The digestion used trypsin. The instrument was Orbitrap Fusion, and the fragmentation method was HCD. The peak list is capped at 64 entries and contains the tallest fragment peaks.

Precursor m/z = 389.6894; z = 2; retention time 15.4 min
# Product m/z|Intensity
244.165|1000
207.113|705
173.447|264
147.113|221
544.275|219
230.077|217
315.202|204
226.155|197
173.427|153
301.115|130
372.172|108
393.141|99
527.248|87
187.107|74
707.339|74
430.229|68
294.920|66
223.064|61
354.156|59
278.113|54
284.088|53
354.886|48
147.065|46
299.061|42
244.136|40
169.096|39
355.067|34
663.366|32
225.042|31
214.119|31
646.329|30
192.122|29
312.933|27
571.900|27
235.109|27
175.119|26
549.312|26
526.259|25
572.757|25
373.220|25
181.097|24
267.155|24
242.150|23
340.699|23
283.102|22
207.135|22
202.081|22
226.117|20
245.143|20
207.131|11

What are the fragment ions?
y1 at 147.113 | y2 at 244.165 | y3 at 315.202 | y4 at 430.229 | y5 at 544.275 | y6 at 707.339 | b2 at 235.109 | y2-H2O at 226.155 | y5-H2O at 526.259 | y5-NH3 at 527.248 | a2 at 207.113 | int(AP) at 169.096 | int(ND-CO) at 202.081 | int(ND) at 230.077 | int(YN) at 278.113 | int(NDA) at 301.115 | int(YND) at 393.141

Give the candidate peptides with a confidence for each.
AYNDAPK
Estimated probability: 99%

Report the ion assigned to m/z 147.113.
m/z 147.113 is labelled y1, which refers to the last residue (K), charge 1+.

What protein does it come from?
Tetracycline resistance protein Tn5397 (tetM, Q188V1), residues 554 to 560.

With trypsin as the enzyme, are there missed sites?
Missed cleavages: none.